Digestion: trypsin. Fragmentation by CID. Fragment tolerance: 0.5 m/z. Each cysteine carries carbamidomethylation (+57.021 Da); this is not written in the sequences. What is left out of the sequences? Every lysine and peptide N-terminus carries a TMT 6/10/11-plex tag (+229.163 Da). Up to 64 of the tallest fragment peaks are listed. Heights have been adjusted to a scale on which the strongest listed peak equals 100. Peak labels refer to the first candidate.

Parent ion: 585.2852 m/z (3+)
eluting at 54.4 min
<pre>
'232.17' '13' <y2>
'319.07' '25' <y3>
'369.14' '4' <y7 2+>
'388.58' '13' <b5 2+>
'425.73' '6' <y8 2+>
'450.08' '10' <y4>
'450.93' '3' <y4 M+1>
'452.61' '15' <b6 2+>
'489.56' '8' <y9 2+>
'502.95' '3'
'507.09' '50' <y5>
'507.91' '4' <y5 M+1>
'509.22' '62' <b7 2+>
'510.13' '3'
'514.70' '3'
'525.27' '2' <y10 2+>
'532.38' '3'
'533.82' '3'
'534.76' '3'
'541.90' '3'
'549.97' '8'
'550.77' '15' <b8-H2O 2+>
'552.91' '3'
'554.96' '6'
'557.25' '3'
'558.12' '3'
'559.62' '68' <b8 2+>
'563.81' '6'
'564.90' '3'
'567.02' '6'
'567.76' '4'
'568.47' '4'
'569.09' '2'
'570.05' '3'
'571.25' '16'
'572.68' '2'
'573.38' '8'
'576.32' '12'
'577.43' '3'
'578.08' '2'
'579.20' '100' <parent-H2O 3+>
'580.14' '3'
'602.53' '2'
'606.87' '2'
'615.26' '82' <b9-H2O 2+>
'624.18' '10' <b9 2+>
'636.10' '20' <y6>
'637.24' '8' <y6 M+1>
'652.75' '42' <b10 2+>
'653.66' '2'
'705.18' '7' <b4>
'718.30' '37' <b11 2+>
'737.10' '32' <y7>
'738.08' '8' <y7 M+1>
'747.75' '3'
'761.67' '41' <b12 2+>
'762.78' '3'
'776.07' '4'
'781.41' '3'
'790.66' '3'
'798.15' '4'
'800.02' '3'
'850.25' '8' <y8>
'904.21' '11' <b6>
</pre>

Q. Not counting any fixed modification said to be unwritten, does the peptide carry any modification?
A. No.

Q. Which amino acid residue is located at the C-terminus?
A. The residue is arginine (R).

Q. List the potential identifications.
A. CSEVAQLTEGMSGR, 0.99